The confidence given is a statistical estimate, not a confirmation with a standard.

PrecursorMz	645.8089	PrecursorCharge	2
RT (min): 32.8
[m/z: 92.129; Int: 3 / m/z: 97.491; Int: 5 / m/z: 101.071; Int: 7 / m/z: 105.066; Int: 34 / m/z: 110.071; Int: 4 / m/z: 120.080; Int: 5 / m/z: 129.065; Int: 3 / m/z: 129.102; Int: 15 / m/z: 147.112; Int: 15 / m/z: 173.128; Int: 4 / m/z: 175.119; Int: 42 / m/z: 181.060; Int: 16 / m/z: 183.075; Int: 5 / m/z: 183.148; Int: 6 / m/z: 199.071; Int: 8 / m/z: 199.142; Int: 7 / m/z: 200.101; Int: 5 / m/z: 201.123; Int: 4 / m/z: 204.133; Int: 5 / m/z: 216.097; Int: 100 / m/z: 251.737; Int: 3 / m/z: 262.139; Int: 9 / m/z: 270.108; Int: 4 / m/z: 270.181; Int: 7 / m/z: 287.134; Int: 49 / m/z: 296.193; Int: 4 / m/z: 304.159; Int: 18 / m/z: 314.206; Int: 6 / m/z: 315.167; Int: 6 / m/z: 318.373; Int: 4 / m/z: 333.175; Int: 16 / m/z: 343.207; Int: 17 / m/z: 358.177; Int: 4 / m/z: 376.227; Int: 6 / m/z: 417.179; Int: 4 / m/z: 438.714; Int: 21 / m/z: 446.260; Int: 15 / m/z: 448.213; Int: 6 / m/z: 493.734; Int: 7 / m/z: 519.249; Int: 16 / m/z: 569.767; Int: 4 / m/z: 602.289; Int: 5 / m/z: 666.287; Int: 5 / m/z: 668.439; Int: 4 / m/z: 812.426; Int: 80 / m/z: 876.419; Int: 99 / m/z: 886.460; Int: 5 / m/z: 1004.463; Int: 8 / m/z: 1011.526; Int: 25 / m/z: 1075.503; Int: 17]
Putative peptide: SQAQPIM[+15.9949]AGTDR
Match confidence: 99%
Also possible: nothing close
Calculated mass: 1289.6034 Da | Intensity explained: 63% | Source protein: Little elongation complex subunit 1 (Ice1, E9Q286) | Location: 1564-1575 | Taxon: Mus musculus
Explained peaks:
[m/z: 92.129; Int: 3 unknown / m/z: 97.491; Int: 5 unknown / m/z: 101.071; Int: 7 imm(Q) / m/z: 105.066; Int: 34 unknown / m/z: 110.071; Int: 4 unknown / m/z: 120.080; Int: 5 unknown / m/z: 129.065; Int: 3 AG internal / m/z: 129.102; Int: 15 unknown / m/z: 147.112; Int: 15 unknown / m/z: 173.128; Int: 4 unknown / m/z: 175.119; Int: 42 y1+ / m/z: 181.060; Int: 16 unknown / m/z: 183.075; Int: 5 unknown / m/z: 183.148; Int: 6 unknown / m/z: 199.071; Int: 8 b2-NH3+ / m/z: 199.142; Int: 7 unknown / m/z: 200.101; Int: 5 QA internal / m/z: 201.123; Int: 4 unknown / m/z: 204.133; Int: 5 unknown / m/z: 216.097; Int: 100 b2+ / m/z: 251.737; Int: 3 unknown / m/z: 262.139; Int: 9 unknown / m/z: 270.108; Int: 4 b3-NH3+ / m/z: 270.181; Int: 7 unknown / m/z: 287.134; Int: 49 b3+ / m/z: 296.193; Int: 4 unknown / m/z: 304.159; Int: 18 unknown / m/z: 314.206; Int: 6 unknown / m/z: 315.167; Int: 6 unknown / m/z: 318.373; Int: 4 unknown / m/z: 333.175; Int: 16 unknown / m/z: 343.207; Int: 17 unknown / m/z: 358.177; Int: 4 PIM[+15.9949] internal / m/z: 376.227; Int: 6 unknown / m/z: 417.179; Int: 4 unknown / m/z: 438.714; Int: 21 y8++ / m/z: 446.260; Int: 15 unknown / m/z: 448.213; Int: 6 y4+ / m/z: 493.734; Int: 7 y9-H2O++ / m/z: 519.249; Int: 16 y5+ / m/z: 569.767; Int: 4 unknown / m/z: 602.289; Int: 5 y11++ / m/z: 666.287; Int: 5 y6+ / m/z: 668.439; Int: 4 unknown / m/z: 812.426; Int: 80 y8-CH4SO+ / m/z: 876.419; Int: 99 y8+ / m/z: 886.460; Int: 5 unknown / m/z: 1004.463; Int: 8 y9+ / m/z: 1011.526; Int: 25 unknown / m/z: 1075.503; Int: 17 y10+]

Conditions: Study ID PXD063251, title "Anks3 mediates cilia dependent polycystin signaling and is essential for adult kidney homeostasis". Sample species: Mus musculus. Digest: trypsin. Instrument | Q Exactive Plus.